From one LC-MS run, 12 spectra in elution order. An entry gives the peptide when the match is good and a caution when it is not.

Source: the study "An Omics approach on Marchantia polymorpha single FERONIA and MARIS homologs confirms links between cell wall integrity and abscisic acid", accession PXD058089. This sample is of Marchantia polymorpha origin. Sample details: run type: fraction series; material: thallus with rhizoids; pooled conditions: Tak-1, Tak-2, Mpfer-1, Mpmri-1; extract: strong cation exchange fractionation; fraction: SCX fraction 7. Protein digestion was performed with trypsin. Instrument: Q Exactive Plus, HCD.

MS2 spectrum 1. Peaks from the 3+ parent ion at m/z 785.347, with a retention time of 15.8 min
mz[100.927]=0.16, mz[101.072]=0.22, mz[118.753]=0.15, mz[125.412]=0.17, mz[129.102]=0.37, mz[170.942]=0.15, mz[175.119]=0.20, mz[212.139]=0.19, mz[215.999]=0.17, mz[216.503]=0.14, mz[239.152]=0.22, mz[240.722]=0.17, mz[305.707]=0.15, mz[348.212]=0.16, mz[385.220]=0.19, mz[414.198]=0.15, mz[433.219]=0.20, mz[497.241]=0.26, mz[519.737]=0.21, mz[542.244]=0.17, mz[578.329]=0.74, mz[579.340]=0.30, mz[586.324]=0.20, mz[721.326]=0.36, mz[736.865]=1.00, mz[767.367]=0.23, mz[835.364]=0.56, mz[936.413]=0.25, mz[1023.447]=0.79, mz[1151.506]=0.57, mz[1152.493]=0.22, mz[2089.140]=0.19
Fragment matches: a1 (101.072), y1 (175.119), b2-H2O (239.152), b3 (385.220), y4 (433.219), b4-NH3 (497.241), b9-NH3²⁺ (519.737), y7 (721.326), y8 (835.364), y9 (936.413), y10 (1023.447), y12 (1151.506)
Best hit: QKQEPMANQM(ox)GASTNSSNNSGR at M+1
Match probability: 45%
Other possibilities: QKQEPM(ox)ANQMGASTNSSNNSGR at M+1, 45%
These differ only in where the modification sits.

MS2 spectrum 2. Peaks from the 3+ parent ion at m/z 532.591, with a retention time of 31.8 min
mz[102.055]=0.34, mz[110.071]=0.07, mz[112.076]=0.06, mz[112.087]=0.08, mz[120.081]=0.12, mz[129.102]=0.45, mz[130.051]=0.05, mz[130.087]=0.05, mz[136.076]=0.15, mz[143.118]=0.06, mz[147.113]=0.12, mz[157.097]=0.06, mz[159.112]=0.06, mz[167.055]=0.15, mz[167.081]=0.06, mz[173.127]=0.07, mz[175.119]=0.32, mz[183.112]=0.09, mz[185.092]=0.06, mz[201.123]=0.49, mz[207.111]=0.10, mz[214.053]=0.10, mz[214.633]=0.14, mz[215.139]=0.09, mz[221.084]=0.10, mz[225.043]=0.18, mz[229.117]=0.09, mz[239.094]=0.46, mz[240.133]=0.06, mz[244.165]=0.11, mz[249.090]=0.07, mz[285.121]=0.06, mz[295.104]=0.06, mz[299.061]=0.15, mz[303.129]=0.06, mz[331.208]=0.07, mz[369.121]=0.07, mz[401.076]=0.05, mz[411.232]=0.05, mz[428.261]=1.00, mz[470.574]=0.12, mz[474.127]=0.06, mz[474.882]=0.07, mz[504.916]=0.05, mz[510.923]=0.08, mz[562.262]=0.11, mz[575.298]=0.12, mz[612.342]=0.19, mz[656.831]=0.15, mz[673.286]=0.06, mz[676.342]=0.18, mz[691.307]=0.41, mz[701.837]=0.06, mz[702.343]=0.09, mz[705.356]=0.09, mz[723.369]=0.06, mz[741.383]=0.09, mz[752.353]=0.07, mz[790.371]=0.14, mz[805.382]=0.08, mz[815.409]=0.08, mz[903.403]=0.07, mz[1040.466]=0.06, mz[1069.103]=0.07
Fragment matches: E immonium (102.055), R-NH3 immonium (112.087), y1 (175.119), b4-H2O²⁺ (207.111), y4²⁺ (214.633), int SQS (303.129), y3 (331.208), y4-NH3 (411.232), y4 (428.261), prec-CH4SO³⁺ (510.923), b5 (562.262), y5 (575.298), y6-CH4SO (612.342), b6-H2O (673.286), y6 (676.342), b6 (691.307), y7-CH4SO (741.383), b7 (790.371), y7 (805.382)
Best hit: KSQSMEVETM(ox)PGVR at M+1
Match probability: 99%
Mods: oxidation on M10
Chemical formula: C64H111N19O24S2
Backbone bonds with an ion: 8 of 13

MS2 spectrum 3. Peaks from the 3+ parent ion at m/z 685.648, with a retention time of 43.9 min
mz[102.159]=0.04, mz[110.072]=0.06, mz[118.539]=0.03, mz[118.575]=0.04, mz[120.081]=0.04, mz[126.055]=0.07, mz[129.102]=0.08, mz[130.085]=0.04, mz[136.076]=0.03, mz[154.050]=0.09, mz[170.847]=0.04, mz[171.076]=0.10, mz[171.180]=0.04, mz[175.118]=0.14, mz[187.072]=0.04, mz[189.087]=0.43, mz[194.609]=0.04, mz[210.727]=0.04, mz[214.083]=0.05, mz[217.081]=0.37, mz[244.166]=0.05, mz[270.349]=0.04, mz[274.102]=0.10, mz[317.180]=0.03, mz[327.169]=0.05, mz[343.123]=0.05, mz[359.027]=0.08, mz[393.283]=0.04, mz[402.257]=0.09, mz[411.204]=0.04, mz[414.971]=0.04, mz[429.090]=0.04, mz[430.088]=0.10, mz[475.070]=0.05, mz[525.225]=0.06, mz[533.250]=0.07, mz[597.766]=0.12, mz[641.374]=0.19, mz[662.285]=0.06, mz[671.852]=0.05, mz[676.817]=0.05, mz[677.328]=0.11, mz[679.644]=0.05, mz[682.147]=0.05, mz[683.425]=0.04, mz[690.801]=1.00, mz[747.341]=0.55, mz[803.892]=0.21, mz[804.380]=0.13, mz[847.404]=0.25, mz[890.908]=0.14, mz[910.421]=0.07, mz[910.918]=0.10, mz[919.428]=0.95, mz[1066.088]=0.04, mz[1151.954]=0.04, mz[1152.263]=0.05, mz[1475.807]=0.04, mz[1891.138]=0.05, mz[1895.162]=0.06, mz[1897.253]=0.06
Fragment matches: y1 (175.118), int EG (187.072), a2 (189.087), b2 (217.081), b3 (274.102), b4-H2O (343.123), y3 (402.257), y10²⁺ (533.250), y11²⁺ (597.766), y12²⁺ (662.285), prec-NH3³⁺ (679.644), y13²⁺ (690.801), y14²⁺ (747.341), y15²⁺ (803.892), y7 (804.380), y16²⁺ (847.404), y17²⁺ (890.908), y18-H2O²⁺ (910.421), y18-NH3²⁺ (910.918), y18²⁺ (919.428)
Best hit: SEGSSLLGEESSSSAEDARR at M+1
Match probability: 99%
Mods: none
Chemical formula: C79H132N26O38
Backbone bonds with an ion: 12 of 19

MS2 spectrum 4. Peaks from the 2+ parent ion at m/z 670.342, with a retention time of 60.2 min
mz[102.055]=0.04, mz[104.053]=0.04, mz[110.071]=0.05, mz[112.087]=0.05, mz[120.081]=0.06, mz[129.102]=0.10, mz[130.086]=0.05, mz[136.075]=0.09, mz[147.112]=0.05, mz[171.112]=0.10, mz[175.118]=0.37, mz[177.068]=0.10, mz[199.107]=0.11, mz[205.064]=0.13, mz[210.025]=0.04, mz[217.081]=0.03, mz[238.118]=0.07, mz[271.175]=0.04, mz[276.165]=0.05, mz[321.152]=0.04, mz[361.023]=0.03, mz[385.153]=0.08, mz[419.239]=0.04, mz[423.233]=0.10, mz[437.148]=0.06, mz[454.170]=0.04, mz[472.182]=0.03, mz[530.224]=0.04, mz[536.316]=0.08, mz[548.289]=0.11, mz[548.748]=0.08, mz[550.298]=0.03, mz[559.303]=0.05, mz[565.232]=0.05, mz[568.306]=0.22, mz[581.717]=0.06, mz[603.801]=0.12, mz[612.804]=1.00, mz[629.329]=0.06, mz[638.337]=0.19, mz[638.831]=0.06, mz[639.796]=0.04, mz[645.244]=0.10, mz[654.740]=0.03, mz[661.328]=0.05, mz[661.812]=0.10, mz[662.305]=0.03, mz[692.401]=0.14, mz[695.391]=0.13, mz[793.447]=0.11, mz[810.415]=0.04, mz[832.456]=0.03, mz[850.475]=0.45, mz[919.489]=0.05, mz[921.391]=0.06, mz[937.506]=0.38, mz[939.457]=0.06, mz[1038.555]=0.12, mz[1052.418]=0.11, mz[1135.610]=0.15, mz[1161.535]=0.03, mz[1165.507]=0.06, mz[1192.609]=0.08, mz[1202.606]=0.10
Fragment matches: M immonium (104.053), R-NH3 immonium (112.087), F immonium (120.081), int PT-CO (171.112), y1 (175.118), a2 (177.068), int PT (199.107), b2 (205.064), b3-CH4SO (238.118), y2 (276.165), b4-H2O (385.153), y3 (423.233), b5-H2O (472.182), y4 (536.316), y11-H2O²⁺ (559.303), y11²⁺ (568.306), prec-CH4SO²⁺ (638.337), prec-H2O²⁺ (661.328), y6 (692.401), y7 (793.447), y8-H2O (832.456), y8 (850.475), y9-H2O (919.489), y9 (937.506), y10 (1038.555), y11 (1135.610)
Best hit: M(ox)GPTSGTGVLFTR
Match probability: 90%
Mods: oxidation on M1
Chemical formula: C57H94N16O19S
Backbone bonds with an ion: 10 of 12
Specificity: one end was not made by the enzyme

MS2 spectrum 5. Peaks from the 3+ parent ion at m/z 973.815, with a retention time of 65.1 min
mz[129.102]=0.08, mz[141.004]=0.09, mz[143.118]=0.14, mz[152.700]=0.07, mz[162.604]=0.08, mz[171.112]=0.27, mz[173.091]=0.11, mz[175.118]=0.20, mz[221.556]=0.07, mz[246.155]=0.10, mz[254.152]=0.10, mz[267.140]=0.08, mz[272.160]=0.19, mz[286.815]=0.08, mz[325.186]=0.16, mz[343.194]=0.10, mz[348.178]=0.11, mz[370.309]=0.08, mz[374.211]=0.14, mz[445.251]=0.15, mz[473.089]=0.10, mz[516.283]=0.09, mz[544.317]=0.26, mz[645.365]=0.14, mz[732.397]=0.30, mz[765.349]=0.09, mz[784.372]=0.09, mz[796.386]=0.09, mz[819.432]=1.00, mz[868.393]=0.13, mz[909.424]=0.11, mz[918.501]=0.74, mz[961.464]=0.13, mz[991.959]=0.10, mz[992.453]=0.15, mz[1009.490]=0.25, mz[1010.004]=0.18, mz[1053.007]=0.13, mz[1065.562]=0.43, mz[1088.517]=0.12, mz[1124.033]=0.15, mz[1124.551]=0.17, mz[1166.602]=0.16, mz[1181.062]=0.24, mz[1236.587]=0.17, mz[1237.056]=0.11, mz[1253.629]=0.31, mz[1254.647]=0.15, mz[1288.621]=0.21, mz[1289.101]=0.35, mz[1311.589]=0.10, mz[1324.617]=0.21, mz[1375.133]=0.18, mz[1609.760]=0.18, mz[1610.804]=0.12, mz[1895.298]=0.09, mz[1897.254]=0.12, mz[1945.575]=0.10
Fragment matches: a2 (143.118), b2 (171.112), int AT (173.091), y1 (175.118), y2 (246.155), b3-H2O (254.152), b3 (272.160), b4-H2O (325.186), b4 (343.194), y3 (374.211), y4 (445.251), y5 (544.317), y6 (645.365), y7 (732.397), b9-H2O (796.386), y8 (819.432), b19-NH3²⁺ (868.393), y9 (918.501), b21-H2O²⁺ (991.959), b21-NH3²⁺ (992.453), y20²⁺ (1009.490), y21²⁺ (1053.007), y10 (1065.562), y22²⁺ (1088.517), y23²⁺ (1124.033), y11 (1166.602), y24²⁺ (1181.062), y25-NH3²⁺ (1236.587), y12 (1253.629), y26²⁺ (1288.621)
Best hit: VATASQNAASPHSSPSTASTFVSSTVAQAR at M+1
Match probability: 98%
Mods: none
Chemical formula: C121H196N38O46
Backbone bonds with an ion: 20 of 29

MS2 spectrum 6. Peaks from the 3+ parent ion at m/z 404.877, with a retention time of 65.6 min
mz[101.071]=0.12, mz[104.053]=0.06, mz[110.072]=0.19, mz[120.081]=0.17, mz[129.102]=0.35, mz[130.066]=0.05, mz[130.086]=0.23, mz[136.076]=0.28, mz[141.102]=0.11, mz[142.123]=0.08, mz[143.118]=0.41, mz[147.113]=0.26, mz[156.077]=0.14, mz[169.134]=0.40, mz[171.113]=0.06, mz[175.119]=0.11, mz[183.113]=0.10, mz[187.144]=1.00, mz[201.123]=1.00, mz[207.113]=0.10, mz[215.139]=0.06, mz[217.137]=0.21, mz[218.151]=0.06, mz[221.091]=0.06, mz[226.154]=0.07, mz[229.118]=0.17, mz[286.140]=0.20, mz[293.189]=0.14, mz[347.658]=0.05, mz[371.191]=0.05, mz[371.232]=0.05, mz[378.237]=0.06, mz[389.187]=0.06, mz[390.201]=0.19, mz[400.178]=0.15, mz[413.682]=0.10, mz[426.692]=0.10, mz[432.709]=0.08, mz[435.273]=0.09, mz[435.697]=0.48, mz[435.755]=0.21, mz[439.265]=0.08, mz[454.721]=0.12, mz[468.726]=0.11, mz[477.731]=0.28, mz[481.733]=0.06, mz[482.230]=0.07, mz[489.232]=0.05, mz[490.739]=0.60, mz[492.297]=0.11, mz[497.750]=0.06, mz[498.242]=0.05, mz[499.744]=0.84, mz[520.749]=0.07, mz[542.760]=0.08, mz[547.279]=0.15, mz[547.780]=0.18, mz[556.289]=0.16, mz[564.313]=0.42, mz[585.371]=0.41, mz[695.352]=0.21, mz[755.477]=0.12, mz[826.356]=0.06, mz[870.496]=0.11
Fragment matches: y1-H2O (129.102), y1-NH3 (130.086), y1 (147.113), a2 (187.144), y2-NH3 (201.123), b2 (215.139), y2 (218.151), y10-H2O²⁺ (490.739), y10²⁺ (499.744), y11-H2O²⁺ (547.279), y11-NH3²⁺ (547.780), y11²⁺ (556.289)
Best hit: TIGGVLLTDSAK with a calcium ion in place of two protons (+37.947 Da); the site is not settled
Match probability: 40%

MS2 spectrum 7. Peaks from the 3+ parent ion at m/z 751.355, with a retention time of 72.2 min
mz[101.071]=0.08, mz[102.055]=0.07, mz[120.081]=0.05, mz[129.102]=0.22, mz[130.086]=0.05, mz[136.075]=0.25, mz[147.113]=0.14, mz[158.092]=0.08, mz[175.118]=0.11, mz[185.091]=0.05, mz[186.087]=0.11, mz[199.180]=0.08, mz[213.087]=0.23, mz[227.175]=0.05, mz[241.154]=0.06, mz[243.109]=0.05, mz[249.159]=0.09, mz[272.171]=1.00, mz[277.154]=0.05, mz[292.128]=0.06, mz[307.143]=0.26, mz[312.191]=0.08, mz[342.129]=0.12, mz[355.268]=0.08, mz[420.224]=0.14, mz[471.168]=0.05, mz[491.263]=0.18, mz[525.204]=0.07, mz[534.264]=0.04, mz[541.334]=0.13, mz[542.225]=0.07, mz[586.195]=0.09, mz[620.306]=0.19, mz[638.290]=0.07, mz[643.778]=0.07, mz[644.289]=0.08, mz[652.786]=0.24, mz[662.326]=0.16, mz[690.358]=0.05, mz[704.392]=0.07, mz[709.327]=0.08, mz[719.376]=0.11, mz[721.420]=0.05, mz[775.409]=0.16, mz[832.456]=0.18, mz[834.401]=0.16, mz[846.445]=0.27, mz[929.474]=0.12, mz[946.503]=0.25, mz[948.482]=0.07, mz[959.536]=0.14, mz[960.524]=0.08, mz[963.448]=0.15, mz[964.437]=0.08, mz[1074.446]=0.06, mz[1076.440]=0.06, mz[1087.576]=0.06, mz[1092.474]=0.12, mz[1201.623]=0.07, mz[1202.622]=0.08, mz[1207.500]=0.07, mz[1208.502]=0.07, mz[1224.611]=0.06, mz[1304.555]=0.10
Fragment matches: Q immonium (101.071), E immonium (102.055), y1-H2O (129.102), y1-NH3 (130.086), Y immonium (136.075), y1 (147.113), y2 (307.143), int PDE (342.129), b3 (355.268), y3 (420.224), int PDEE (471.168), y4 (491.263), b5 (541.334), int PDEED (586.195), y5 (620.306), y11-H2O²⁺ (643.778), y11²⁺ (652.786), b6 (704.392), y6 (719.376), b7 (832.456), y7 (834.401), b8-NH3 (929.474), b8 (946.503), y8 (963.448), y9 (1092.474), y10 (1207.500), y10 M+1 (1208.502), y11 (1304.555)
Best hit: KLLGEYQNPDEEDVEALC(cam)K at M+2
Match probability: 65%
Other possibilities: KLLGEYQN(deam)PDEEDVEALC(cam)K at M+1, 20%
Deamidation and a 13C precursor both add about 1 Da.

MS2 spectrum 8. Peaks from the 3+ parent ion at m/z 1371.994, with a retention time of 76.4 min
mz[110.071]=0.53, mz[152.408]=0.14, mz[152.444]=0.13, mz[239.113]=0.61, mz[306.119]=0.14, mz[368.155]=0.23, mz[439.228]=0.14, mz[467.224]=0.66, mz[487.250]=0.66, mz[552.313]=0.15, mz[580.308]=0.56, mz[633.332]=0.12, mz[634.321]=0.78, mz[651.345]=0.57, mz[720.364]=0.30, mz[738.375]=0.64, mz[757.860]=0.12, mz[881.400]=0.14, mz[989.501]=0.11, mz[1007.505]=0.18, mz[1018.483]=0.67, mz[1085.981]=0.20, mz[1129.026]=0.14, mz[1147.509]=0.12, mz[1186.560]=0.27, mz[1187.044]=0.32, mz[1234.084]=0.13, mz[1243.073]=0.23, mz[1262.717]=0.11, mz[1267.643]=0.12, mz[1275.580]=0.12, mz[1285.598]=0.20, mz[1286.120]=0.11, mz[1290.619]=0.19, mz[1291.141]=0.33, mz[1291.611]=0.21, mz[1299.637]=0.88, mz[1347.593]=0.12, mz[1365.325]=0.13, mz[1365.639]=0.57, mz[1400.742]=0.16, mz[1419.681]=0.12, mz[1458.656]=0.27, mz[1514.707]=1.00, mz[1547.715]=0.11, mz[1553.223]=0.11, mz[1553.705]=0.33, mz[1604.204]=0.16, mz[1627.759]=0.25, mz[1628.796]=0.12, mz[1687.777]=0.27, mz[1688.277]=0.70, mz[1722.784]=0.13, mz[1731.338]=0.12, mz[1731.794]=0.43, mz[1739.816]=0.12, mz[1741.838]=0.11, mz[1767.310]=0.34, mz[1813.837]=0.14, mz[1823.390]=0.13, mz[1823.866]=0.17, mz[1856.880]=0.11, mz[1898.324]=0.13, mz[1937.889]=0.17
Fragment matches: H immonium (110.071), b2 (239.113), b3 (368.155), a4 (439.228), b4 (467.224), y4 (487.250), a5 (552.313), b5 (580.308), b6-H2O (633.332), y5 (634.321), b6 (651.345), b7-H2O (720.364), b7 (738.375), y14²⁺ (757.860), b10-H2O (989.501), b10 (1007.505), y9 (1018.483), b21²⁺ (1129.026), y10 (1147.509), b22²⁺ (1186.560), b23-H2O²⁺ (1234.084), b23²⁺ (1243.073), y11 (1275.580), b24-H2O²⁺ (1290.619), b24-NH3²⁺ (1291.141), b24²⁺ (1299.637), prec-H2O³⁺ (1365.325), prec-NH3³⁺ (1365.639), y14 (1514.707), y28²⁺ (1553.223), y31²⁺ (1687.777), y31²⁺ M+1 (1688.277), y32-NH3²⁺ (1722.784), y32²⁺ (1731.338), b33²⁺ (1739.816), b17 (1813.837), y34²⁺ (1823.390)
Best hit: HTEVIASPATPAEQHDEKDTVDILPAAQEPTADFPQDK at M+2
Match probability: 75%
Other possibilities: HTEVIASPATPAEQ(deam)HDEKDTVDILPAAQEPTADFPQDK at M+1, 5%; HTEVIASPATPAEQHDEKDTVDILPAAQ(deam)EPTADFPQDK at M+1, 5%
Deamidation and a 13C precursor both add about 1 Da.

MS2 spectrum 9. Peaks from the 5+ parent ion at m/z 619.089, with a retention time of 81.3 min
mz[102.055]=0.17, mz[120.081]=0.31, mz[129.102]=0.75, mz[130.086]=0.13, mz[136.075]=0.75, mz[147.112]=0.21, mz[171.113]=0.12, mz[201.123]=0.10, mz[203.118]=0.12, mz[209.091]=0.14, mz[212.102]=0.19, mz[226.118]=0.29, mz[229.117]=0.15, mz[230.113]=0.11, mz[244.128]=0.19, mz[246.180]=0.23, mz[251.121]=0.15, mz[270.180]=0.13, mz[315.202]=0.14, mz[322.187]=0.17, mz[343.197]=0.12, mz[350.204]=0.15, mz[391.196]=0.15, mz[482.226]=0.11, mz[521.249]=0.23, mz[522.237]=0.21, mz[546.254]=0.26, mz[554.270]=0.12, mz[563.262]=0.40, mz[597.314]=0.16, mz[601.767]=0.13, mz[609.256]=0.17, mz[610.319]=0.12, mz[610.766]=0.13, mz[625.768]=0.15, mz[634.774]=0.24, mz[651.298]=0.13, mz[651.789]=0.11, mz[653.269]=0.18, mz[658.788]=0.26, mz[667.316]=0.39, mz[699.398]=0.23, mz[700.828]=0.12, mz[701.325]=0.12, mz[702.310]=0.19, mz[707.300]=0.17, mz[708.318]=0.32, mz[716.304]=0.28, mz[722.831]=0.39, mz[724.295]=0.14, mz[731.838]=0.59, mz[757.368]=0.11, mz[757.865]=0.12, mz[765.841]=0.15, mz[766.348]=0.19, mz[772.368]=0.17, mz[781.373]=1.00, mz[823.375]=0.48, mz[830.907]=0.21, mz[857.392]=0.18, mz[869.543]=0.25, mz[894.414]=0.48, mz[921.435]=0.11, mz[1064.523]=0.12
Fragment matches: E immonium (102.055), F immonium (120.081), y1-H2O (129.102), y1-NH3 (130.086), Y immonium (136.075), y1 (147.112), int VE-CO (201.123), int PN (212.102), b2-H2O (226.118), int VE (229.117), b2 (244.128), y2 (246.180), y6²⁺ (350.204), b3 (391.196), y8²⁺ (482.226), b4 (522.237), y10²⁺ (546.254), y11-H2O²⁺ (601.767), b11-H2O²⁺ (625.768), b11²⁺ (634.774), y12²⁺ (667.316), y6 (699.398), b12-H2O²⁺ (707.300), b12²⁺ (716.304), y13-H2O²⁺ (722.831), b6 (724.295), y13²⁺ (731.838), b13²⁺ (765.841), b13²⁺ M+1 (766.348), y14-H2O²⁺ (772.368), y14²⁺ (781.373), y15²⁺ (830.907), y23³⁺ (857.392)
Best hit: DKFMSDGKEETYVVELEGAPEPNIEVK plus a calcium ion in place of two protons (+37.947 Da), site not determined
Match probability: 90%

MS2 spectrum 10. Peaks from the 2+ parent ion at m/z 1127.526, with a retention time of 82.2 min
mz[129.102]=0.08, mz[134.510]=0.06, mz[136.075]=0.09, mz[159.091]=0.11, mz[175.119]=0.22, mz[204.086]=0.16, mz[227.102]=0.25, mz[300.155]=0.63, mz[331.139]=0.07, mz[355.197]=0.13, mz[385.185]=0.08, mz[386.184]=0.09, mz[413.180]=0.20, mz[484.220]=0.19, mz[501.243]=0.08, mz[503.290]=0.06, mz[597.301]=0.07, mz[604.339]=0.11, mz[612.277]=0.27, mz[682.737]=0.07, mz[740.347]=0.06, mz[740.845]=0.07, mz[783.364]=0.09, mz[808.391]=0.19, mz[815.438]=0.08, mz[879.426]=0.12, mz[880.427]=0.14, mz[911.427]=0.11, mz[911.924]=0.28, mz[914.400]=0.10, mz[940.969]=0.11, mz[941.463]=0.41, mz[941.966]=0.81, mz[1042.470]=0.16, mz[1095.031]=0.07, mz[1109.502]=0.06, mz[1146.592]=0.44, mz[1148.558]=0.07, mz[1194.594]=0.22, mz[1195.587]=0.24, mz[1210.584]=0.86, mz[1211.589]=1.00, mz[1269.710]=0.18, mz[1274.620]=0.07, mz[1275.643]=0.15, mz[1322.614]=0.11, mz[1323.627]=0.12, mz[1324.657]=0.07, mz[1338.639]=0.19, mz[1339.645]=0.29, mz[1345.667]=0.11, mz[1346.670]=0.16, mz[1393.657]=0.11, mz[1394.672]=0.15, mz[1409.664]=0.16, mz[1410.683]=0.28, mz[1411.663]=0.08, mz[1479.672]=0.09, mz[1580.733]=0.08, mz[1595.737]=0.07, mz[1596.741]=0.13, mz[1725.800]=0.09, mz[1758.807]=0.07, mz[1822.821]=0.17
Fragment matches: Y immonium (136.075), W immonium (159.091), y1 (175.119), b3 (300.155), b4-H2O (413.180), y4 (503.290), y5 (604.339), int PEWAQ (612.277), y7 (808.391), y8 (879.426), y8 M+1 (880.427), y16²⁺ (911.427), y16²⁺ M+1 (911.924), b8 (914.400), b9 (1042.470), y11 (1210.584), y11 M+1 (1211.589), y12 (1338.639), y12 M+1 (1339.645), y13 (1409.664), y14 (1595.737), y14 M+1 (1596.741)
Best hit: IADMPEWAQPAYAGM(ox)TTLNR at M+2
Match probability: 98%
Mods: oxidation on M15
Chemical formula: C98H150N26O31S2
Backbone bonds with an ion: 11 of 19

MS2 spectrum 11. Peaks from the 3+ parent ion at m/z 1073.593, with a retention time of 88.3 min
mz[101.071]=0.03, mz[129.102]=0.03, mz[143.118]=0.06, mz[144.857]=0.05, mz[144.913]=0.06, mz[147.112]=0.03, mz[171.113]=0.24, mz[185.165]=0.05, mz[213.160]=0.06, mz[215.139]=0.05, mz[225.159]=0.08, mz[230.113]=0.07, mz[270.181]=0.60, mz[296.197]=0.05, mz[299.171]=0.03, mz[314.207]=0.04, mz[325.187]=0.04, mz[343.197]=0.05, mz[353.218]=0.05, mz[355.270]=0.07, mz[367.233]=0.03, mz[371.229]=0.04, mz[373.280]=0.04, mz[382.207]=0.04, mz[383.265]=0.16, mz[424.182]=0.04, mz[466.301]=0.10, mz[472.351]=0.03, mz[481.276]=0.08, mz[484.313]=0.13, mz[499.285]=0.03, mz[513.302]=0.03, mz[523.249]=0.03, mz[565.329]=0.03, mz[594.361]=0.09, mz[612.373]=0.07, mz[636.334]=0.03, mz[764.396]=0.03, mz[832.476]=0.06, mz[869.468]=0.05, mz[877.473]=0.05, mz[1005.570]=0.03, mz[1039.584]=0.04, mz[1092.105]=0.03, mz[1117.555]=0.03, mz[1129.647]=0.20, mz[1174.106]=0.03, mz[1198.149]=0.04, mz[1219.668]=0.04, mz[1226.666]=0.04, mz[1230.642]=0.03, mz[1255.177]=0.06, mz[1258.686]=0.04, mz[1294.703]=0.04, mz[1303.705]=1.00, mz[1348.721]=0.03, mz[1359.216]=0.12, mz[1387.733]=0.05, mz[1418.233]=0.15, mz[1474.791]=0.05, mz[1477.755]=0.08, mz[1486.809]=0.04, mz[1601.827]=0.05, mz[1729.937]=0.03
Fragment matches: Q immonium (101.071), y1-H2O (129.102), a2 (143.118), y1 (147.112), b2 (171.113), int VI-CO (185.165), int VI (213.160), int IT (215.139), int TQ (230.113), b3 (270.181), int VIT-H2O (296.197), int VIT (314.207), int ITQ-H2O (325.187), int ITQ (343.197), y3-H2O (355.270), y3 (373.280), b4 (383.265), int PGGPD (424.182), b5-H2O (466.301), y4 (472.351), b5 (484.313), int PGGPDV (523.249), y11²⁺ (565.329), b6-H2O (594.361), b6 (612.373), y8 (832.476), y20²⁺ (1092.105), y11 (1129.647), y22²⁺ (1198.149), y23²⁺ (1226.666), y24²⁺ (1255.177), y12 (1258.686), y25-H2O²⁺ (1294.703), y25²⁺ (1303.705), y26-NH3²⁺ (1359.216), y13 (1387.733), y27²⁺ (1418.233), y28²⁺ (1474.791), y14 (1486.809), y15 (1601.827), y16 (1729.937)
Best hit: AVVITQPGGPDVLQLKDVEEPSLGSSEVLIK at M+1
Match probability: 99%
Mods: none
Chemical formula: C143H241N35O48
Backbone bonds with an ion: 19 of 30

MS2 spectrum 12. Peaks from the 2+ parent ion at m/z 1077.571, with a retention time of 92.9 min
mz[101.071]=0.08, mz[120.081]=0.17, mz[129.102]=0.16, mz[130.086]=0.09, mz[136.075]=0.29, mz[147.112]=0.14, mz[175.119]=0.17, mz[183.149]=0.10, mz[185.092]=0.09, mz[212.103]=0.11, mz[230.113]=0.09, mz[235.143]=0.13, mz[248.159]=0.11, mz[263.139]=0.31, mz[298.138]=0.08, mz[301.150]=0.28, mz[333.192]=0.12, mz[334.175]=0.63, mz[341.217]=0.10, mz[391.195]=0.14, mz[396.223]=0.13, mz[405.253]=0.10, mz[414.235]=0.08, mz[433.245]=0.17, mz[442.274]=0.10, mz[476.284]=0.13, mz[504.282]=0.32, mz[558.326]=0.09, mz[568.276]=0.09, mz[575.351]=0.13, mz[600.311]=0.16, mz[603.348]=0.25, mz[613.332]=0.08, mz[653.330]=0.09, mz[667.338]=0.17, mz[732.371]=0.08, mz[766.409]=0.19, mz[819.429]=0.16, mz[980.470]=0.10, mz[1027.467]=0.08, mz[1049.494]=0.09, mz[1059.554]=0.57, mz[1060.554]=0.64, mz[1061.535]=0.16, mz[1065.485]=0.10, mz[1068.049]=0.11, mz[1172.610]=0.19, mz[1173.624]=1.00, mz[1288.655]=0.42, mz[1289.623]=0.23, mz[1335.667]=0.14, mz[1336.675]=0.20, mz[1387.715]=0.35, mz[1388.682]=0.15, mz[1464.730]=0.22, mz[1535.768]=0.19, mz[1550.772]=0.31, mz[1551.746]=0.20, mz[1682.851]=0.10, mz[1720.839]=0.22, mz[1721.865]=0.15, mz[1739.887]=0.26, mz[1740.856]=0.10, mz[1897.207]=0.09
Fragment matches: Q immonium (101.071), y1-H2O (129.102), y1-NH3 (130.086), Y immonium (136.075), y1 (147.112), int PS (185.092), a2 (235.143), b2 (263.139), y2 (333.192), b3 (334.175), int AVGL (341.217), int YAVG (391.195), b4 (433.245), a6 (575.351), b6 (603.348), b7 (766.409), y7 (819.429), b10-H2O (1059.554), b10-H2O M+1 (1060.554), prec-H2O²⁺ (1068.049), y11 (1173.624), y12 (1288.655), y13 (1387.715), y14 (1550.772)
Best hit: VYAVGLYVDPSAVSSLQAWK at M+1
Match probability: 99%
Mods: none
Chemical formula: C101H153N23O29
Backbone bonds with an ion: 10 of 19